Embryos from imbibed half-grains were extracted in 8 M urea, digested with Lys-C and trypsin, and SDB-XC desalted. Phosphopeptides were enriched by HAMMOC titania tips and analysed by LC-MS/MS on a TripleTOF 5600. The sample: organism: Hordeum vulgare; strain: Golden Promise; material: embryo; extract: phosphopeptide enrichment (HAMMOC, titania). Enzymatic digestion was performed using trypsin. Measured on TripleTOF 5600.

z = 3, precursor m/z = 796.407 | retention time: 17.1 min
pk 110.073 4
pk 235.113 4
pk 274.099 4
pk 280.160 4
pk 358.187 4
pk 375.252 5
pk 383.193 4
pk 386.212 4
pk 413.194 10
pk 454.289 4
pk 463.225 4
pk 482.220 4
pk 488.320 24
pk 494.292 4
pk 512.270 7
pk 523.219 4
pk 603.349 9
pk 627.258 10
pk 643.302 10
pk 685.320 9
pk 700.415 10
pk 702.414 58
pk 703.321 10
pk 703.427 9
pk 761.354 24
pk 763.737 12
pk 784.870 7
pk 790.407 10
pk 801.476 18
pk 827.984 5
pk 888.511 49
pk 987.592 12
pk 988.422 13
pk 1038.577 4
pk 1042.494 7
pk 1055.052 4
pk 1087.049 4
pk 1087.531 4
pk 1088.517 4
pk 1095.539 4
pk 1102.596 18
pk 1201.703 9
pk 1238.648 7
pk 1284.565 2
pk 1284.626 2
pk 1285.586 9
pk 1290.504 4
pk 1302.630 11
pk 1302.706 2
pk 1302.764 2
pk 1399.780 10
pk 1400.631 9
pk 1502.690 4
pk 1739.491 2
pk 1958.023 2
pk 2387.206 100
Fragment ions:
y4	488.320
y5 +D	603.349
y6 +V	702.414
y7 +V	801.476
y8 +S	888.511
y9 +V	987.592
y9^2	494.292
y10 +D	1102.596
y11 +V	1201.703
y12 +T	1302.706
y13 +P	1399.780
y15^2 +RV	827.984
y19^2	1087.049
b8	988.422
b11 +PTV	1285.586
b11^2	643.302
b12 +D	1400.631
b12-H3PO4	1302.630
b14-H2O^2	784.870
parent-H3PO4^3	763.737
parent-H2O^3	790.407
parent	2387.206
internal PTVDV	512.270
Top hit: LTGM[Oxidation]S[Phospho]FRVPTVDVSVVDLTVR - favoured; else LT[Phospho]GM[Oxidation]SFRVPTVDVSVVDLTVR - outside chance
The doubt is over which residue is modified.
Observed mass: 2386.199 Da